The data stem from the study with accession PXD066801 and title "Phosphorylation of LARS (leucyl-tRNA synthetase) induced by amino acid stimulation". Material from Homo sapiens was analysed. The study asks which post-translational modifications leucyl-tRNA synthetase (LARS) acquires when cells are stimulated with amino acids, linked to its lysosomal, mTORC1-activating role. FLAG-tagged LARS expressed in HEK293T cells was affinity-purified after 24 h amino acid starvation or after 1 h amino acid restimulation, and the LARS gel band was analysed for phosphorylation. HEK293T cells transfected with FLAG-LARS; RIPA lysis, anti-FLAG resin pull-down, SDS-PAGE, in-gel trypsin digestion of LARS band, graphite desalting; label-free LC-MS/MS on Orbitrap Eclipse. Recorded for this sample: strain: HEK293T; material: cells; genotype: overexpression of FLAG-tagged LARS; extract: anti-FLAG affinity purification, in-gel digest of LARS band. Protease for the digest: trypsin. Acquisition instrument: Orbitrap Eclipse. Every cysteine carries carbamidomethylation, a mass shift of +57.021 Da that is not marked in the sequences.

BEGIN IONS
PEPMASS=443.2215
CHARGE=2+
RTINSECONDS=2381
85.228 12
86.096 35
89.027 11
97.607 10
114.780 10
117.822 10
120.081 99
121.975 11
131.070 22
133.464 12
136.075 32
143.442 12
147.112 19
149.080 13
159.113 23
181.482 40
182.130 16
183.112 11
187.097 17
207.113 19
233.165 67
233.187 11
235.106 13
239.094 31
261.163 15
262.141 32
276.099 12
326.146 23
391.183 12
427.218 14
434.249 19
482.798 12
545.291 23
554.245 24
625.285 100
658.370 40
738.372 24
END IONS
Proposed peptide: FLAYEDK
Confidence: 0.99
Elemental formula: C42H60N8O13; Precursor mass error: +0.5 ppm; Share of listed intensity explained: 51%; Backbone bonds with an ion: 6 of 6; From protein: Lactoylglutathione lyase (GLO1, Q04760); Location: 72-78; Organism: Homo sapiens; Residues the ladder does not order: none
Peak annotations:
mz,ion
625.285,y5
120.081,immonium F
233.165,a2
86.096,immonium L/I
136.075,immonium Y
262.141,y2
554.245,y4
738.372,y6
147.112,y1
261.163,b2
391.183,y3